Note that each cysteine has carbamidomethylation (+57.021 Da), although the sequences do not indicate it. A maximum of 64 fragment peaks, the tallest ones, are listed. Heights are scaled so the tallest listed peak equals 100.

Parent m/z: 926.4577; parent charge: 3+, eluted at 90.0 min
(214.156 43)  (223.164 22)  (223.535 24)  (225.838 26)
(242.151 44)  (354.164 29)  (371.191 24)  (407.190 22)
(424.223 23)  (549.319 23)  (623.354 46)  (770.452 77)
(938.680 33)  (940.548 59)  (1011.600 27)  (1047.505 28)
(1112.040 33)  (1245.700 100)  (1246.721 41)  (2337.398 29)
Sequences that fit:
1. QLEALENDNFQDDPHAGLPQLGK(+72.02)R, 0.35
2. other, 0.65
Assignments:
770.452,y6
940.548,y8
1011.600,y9
1245.700,y11
623.354,y11^2+
1047.505,y18^2+
1112.040,y19^2+
242.151,b2
371.191,b3
354.164,b3-NH3
424.223,b4-H2O
214.156,a2

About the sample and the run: Sample species: Homo sapiens. Experimental condition: strain: HepG2; material: cells; health: hepatoblastoma; genotype: SIRT1 knockout; extract: lysine lactylation peptide enrichment (pan anti-Kla). Digestion enzyme: trypsin. Instrument: Q Exactive HF; fragmentation: HCD.